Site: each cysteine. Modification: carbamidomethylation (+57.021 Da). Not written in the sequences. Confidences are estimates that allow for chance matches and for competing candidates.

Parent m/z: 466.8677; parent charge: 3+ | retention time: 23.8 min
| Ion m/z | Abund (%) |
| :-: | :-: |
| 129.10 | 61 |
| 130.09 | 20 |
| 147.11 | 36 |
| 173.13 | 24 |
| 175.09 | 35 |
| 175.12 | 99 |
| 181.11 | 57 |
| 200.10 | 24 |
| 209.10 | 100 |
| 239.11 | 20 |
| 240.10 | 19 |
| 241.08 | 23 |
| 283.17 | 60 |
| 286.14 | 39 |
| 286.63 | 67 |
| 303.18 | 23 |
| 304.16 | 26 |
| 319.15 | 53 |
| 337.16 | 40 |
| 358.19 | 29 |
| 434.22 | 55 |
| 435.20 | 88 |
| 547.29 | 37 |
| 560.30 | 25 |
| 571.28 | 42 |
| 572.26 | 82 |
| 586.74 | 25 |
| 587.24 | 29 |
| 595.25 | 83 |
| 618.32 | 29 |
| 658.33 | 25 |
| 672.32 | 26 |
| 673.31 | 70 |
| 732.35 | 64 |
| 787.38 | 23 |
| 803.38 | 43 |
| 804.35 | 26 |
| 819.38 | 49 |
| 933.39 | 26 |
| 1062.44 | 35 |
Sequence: HAQEEMTHMQ[Deamidated]R, probability 95%
Mods: deamidation on Q10 | Formula: C55H87N19O20S2 | Theoretical neutral mass: 1397.5816 Da | Precursor error: -0.2 ppm | Matched intensity: 55% | Bonds covered: 9 of 10 | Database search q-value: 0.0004 | Observed mass: 1397.581 Da
Identified fragments: y1 (175.12), a2 (181.11), int AQ (200.10), b2 (209.10), int TH (239.11), y4^2+ (286.63), y2 (304.16), b3-H2O (319.15), b3 (337.16), y3 (435.20), y4 (572.26), y9-H2O^2+ (586.74), y9-NH3^2+ (587.24), b5 (595.25), y5 (673.31), y6 (804.35), y7 (933.39), y8 (1062.44)

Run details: Proteolysis was carried out with trypsin. The spectra come from Q Exactive, and fragmentation was by HCD.